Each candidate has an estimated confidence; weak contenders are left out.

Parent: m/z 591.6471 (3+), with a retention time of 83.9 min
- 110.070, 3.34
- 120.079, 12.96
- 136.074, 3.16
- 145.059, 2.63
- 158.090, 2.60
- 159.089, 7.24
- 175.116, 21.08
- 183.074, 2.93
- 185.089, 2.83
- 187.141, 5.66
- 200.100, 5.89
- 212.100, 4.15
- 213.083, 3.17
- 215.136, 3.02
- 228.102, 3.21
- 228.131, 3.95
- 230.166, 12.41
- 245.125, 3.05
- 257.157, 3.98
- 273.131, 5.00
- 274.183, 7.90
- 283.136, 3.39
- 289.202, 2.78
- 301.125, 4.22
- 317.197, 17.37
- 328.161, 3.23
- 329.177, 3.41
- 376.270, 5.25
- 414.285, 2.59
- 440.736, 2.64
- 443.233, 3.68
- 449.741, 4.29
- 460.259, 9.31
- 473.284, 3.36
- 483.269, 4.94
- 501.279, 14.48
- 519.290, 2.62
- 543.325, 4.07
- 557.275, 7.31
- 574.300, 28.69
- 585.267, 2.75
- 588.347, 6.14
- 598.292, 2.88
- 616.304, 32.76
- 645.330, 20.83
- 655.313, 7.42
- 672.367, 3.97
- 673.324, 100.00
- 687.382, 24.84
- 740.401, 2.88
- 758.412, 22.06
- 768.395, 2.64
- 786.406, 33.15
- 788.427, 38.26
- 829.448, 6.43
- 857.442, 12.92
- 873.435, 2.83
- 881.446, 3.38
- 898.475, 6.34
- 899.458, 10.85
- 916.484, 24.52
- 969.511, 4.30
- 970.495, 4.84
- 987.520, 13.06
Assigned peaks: 673.324: b(5), 788.427: y(6), 786.406: b(6), 616.304: b(4), 574.300: y(4), 687.382: y(5), 916.484: y(7), 758.412: a(6), 175.116: y(1), 645.330: a(5), 317.197: b(1), 501.279: b(3), 987.520: y(8), 857.442: b(7), 230.166: whole tag, 899.458: y(7)-NH3, 460.259: y(3), 274.183: y(2), 655.313: b(5)-H2O, 557.275: y(4)-NH3, 159.089: immonium W, 829.448: a(7), 898.475: y(7)-H2O, 200.100: internal AQ, 187.141: internal TL-CO, 273.131: internal NW-CO, 483.269: b(3)-H2O, 970.495: y(8)-NH3, 969.511: y(8)-H2O, 449.741: y(7)-H2O++, 301.125: internal NW, 257.157: y(2)-NH3, 228.131: internal LN, 443.233: y(3)-NH3, 329.177: internal TLN, 473.284: a(3), 215.136: internal TL, 598.292: b(4)-H2O, 185.089: internal PS, 289.202: a(1), 768.395: b(6)-H2O, 158.090: y(1)-NH3
Peptide: (+229.16)-SPSN(+0.98)GLAQTLNWVR
How sure: 99%
Next best: none close
Modifications: a TMT 6/10/11-plex tag on the N-terminus and deamidation on N4 | Elemental formula: C75[13C]4H126N21[15N]O24 | Monoisotopic mass: 1771.9420 Da | Share of listed intensity explained: 87% | Bonds covered: 12 of 13 | Residues whose order the peaks leave open: P2-S3

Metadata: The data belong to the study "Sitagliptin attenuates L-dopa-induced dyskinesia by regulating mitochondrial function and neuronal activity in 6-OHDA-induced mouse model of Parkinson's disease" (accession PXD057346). Taxonomy: Mus musculus. Sample conditions: run type: fraction series; material: striatum; mixed conditions: vehicle + L-dopa and sitagliptin + L-dopa; fraction: fraction 07. The proteins had been digested by trypsin. The instrument was Orbitrap Exploris 240, and the fragmentation method was HCD.